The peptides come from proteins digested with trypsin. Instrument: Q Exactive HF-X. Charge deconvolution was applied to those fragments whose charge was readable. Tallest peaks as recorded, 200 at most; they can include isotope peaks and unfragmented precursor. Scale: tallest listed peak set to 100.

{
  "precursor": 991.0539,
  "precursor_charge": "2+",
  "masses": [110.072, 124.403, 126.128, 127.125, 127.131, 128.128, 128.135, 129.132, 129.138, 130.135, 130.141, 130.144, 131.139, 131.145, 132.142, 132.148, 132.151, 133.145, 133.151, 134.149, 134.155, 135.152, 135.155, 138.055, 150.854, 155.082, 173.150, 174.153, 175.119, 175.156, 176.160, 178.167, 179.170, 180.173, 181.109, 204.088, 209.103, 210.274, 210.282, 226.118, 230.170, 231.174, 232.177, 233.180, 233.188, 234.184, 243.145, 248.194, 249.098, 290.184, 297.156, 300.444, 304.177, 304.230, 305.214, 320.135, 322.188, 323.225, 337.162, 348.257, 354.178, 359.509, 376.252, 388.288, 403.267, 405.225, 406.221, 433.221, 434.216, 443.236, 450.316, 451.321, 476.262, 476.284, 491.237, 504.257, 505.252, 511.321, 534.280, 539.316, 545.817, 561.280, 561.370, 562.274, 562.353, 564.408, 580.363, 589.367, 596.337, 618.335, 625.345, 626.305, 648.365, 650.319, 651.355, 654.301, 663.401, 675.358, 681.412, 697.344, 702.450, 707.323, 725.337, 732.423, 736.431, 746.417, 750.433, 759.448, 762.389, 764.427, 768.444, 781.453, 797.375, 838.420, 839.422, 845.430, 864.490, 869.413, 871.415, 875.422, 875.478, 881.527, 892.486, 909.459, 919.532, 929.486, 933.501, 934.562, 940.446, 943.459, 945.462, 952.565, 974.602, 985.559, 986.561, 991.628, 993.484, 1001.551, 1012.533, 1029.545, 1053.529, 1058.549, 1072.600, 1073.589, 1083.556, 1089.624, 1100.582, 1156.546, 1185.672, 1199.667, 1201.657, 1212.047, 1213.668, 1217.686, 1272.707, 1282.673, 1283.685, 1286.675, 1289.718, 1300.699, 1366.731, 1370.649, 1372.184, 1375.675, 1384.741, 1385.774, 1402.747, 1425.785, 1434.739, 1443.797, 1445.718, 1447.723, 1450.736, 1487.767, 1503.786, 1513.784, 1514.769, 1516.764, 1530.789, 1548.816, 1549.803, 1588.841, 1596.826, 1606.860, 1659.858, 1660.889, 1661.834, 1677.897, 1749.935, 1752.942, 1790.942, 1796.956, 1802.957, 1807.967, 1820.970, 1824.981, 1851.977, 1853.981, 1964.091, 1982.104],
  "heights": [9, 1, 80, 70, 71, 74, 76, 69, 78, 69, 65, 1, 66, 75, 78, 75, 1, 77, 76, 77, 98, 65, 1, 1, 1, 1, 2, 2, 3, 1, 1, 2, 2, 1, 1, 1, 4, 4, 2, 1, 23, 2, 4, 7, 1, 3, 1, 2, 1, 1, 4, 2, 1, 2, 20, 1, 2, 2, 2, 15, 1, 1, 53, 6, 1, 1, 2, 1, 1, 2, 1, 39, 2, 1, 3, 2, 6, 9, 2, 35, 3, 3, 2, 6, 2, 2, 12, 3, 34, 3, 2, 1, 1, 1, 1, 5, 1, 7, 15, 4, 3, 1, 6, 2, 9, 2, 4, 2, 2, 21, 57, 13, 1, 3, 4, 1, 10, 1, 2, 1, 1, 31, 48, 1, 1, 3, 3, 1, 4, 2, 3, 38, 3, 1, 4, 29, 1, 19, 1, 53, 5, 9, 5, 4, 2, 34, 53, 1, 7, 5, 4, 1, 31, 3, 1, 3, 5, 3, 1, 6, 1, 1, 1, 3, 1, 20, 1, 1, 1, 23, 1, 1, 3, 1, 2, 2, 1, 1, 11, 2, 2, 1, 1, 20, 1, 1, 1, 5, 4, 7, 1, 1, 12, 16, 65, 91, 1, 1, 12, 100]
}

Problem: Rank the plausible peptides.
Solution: [TMTpro]-AYGPAQHAISTEK[TMTpro] (0.99)

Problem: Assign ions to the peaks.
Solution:
- y1, 451.321
- y2, 580.363
- y3, 681.412
- y4, 768.444
- y5, 881.527
- y6, 952.565
- y7, 1089.624
- y8, 1217.686
- y10, 1385.774
- b1, 376.252
- b2, 539.316
- b3, 596.337
- b5, 764.427
- b6, 892.486
- b7, 1029.545
- b8, 1100.582
- b9, 1213.668
- b10, 1300.699
- b12, 1530.789
- y2-H2O, 562.353
- y3-H2O, 663.401
- y4-H2O, 750.433
- y6-H2O, 934.562
- y7-NH3, 1072.600
- y8-H2O, 1199.667
- y12-NH3, 1588.841
- b5-H2O, 746.417
- b8-NH3, 1083.556
- a1, 348.257
- a2, 511.321
- a5, 736.431
- a6, 864.490
- a7, 1001.551
- a9, 1185.672
- a10, 1272.707
- internal GP, 155.082
- internal HA-CO, 181.109
- internal HA, 209.103
- internal GPA, 226.118
- internal PAQ, 297.156
- internal HAI, 322.188
- internal AQH, 337.162
- internal GPAQ, 354.178
- internal PAQH, 434.216
- internal PAQHA, 505.252
- internal PAQHAI, 618.335
- imm. H, 110.072
- intact tag, 305.214
- tag reporter, 126.128
- tag reporter, 127.125
- tag reporter, 127.131
- tag reporter, 128.128
- tag reporter, 128.135
- tag reporter, 129.132
- tag reporter, 129.138
- tag reporter, 130.135
- tag reporter, 130.141
- tag reporter, 130.144
- tag reporter, 131.139
- tag reporter, 131.145
- tag reporter, 132.142
- tag reporter, 132.148
- tag reporter, 132.151
- tag reporter, 133.145
- tag reporter, 133.151
- tag reporter, 134.149
- tag reporter, 134.155
- tag reporter, 135.152
- tag reporter, 135.155

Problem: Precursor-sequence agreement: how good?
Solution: The m/z should be 991.0536 in theory, so the error is +0.3 ppm.

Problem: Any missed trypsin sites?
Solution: None present.